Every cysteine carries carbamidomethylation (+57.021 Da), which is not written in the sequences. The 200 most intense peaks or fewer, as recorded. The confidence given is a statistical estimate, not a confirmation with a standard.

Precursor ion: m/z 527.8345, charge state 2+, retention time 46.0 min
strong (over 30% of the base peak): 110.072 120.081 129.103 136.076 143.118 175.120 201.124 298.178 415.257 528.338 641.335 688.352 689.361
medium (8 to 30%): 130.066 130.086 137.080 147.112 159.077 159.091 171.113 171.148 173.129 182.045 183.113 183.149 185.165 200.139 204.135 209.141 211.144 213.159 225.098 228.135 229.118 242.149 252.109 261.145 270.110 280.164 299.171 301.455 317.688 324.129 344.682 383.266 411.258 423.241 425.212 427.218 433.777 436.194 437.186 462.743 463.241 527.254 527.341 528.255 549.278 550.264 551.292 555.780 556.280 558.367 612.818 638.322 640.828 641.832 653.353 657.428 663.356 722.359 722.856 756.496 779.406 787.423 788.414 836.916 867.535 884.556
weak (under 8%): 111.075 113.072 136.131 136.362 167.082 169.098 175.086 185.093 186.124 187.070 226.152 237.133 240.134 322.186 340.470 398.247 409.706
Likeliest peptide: AVQVVGALIGK, 99%
Elemental formula: C48H87N13O13 | Monoisotopic mass: 1053.6546 Da | Mass error: -0.2 ppm | Intensity explained: 18% | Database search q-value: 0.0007 | Protein match: COP9 signalosome complex subunit 6 isoform X1 (cops6, A0AC58H6A9) | Order not fixed by the main ion series: A1-V2, G6-I9
Ions assigned: 129.103 is y1-H2O, 130.086 is y1-NH3, 143.118 is a2, 147.112 is y1, 171.113 is b2, 186.124 is y2-H2O, 204.135 is y2, 299.171 is b3, 558.367 is y6, 657.428 is y7, 756.496 is y8, 867.535 is y9-NH3, 884.556 is y9
Probable co-eluting peptide: LPSHNIYGLGEHVHQTFR, charge 4, m/z 527.02; its peaks: 175.120 is y1, 211.144 is b2, 298.178 is b3, 322.186 is y2, 549.278 is b5, 551.292 is y4, 688.352 is y5, 787.423 is y6

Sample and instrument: Sample from Danio rerio. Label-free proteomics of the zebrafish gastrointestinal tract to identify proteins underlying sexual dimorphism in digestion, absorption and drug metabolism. GI tract homogenized in 1% SDS with sonication; proteins run ~2 cm into 12% SDS-PAGE, in-gel reduction, alkylation and trypsin digestion; peptides extracted with formic acid/acetonitrile; label-free LC-MS/MS on Q Exactive HF. Conditions of this sample: material: gastrointestinal tract. The protease used was trypsin. The instrument was Q Exactive HF, and the fragmentation method was HCD.